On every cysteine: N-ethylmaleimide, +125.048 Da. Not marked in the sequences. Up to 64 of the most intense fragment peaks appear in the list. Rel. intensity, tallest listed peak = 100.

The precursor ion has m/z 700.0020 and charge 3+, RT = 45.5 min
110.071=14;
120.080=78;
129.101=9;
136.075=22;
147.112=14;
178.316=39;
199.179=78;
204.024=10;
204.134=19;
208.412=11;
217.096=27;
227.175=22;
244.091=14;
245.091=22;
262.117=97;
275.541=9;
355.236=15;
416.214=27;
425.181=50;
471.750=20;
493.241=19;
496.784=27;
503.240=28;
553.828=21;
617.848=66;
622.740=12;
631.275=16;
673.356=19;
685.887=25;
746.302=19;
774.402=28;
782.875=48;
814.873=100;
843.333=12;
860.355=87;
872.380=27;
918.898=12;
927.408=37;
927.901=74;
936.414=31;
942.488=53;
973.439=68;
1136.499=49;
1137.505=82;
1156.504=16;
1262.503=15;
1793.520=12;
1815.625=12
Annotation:
- 110.071: immonium H
- 129.101: y1-H2O
- 147.112: y1
- 199.179: a2
- 204.134: y2
- 227.175: b2
- 355.236: b3
- 416.214: y4
- 471.750: y10++
- 503.240: y5
- 673.356: y7
- 774.402: y8
- 782.875: y16-CH4SO++
- 814.873: y16++
- 872.380: y17++
- 927.408: y18-H2O++
- 927.901: y18-NH3++
- 936.414: y18++
- 942.488: y10
- 1156.504: b10
Possible identities: {"LIQDPSMHSM[Oxidation]PATGLSPDGK": 0.50, "LIQDPSM[Oxidation]HSMPATGLSPDGK": 0.45}
The doubt is over which residue is modified.
Another precursor seems to contribute: FNYINDQCQK/2 at m/z 699.31, with b2 262.117, b3 425.181, y6 860.355, y7 973.439, y8 1136.499

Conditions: Species in the dataset: Yarrowia lipolytica and Rhodotorula toruloides. Experimental condition: strain: IFO0880; material: cells; method: label-free data-dependent acquisition, Orbitrap Fusion Lumos. Protease used: trypsin. Ion dissociation was performed by HCD.